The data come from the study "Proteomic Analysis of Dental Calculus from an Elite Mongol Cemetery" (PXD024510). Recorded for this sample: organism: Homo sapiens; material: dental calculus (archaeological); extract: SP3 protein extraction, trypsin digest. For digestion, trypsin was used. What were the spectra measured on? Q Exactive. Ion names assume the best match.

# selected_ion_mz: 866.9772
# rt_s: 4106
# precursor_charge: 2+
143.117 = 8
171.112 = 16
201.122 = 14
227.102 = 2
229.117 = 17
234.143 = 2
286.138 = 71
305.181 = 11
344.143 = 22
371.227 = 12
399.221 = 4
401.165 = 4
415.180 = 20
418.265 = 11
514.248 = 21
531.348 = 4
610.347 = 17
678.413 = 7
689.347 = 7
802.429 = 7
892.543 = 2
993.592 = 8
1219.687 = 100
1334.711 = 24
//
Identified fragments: [(1219.687, "y11"), (286.138, "b3"), (1334.711, "y12"), (344.143, "int DLD"), (514.248, "b5"), (415.180, "int ADLD"), (610.347, "y11²⁺"), (229.117, "int DL"), (171.112, "b2"), (201.122, "int DL-CO"), (371.227, "a4"), (305.181, "y3"), (418.265, "y4"), (993.592, "y9"), (143.117, "a2"), (689.347, "int PETTLF"), (678.413, "y6"), (531.348, "y5"), (399.221, "b4"), (892.543, "y8"), (227.102, "int PE"), (234.143, "y2")]
Suggested sequence: VADLDPETTLFIIASK
Confidence: high
Modified residues: none
Matched intensity: 97%
Bond coverage: 11 of 15
Residues whose order the peaks leave open: V1-A2, P6-E7, T9-L10, S15-K16